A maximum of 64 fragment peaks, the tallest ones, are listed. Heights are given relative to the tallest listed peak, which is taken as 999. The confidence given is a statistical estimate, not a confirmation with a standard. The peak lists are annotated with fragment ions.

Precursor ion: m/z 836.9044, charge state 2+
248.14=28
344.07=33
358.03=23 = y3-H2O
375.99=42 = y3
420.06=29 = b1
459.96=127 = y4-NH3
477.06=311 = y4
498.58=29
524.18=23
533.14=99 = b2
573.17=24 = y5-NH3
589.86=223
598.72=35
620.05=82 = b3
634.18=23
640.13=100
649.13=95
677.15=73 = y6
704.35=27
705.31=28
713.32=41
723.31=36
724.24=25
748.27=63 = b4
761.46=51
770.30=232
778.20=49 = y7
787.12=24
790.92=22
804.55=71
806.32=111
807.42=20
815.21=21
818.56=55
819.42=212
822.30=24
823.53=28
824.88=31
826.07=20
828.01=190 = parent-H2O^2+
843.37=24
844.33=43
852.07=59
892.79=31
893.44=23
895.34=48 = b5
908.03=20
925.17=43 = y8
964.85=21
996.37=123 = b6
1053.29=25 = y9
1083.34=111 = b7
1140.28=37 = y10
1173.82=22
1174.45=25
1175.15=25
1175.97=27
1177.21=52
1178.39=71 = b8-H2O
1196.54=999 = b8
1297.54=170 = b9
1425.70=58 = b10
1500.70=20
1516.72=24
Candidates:
#1 (tmtpro)-DLSQM(ox)TSITQND (0.99)
Monoisotopic mass: 1671.7946 Da; Bond coverage: 10 of 11; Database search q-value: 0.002; Species: Homo sapiens; Specificity: one end was not made by the enzyme

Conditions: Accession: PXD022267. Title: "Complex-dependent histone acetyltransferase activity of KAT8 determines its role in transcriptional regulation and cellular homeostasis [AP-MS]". The specimen is from Homo sapiens. Experimental condition: strain: THP-1; material: cells, anti-FLAG immunoprecipitate; treatment: anti-FLAG pull-down; mixed bait: parental, FLAG-KANSL2, FLAG-KANSL3, FLAG-KAT8. Protein digestion was performed with trypsin. Fragmentation: CID; instrument: Orbitrap Fusion Lumos. MS2 resolution: low (0.5 m/z tolerance).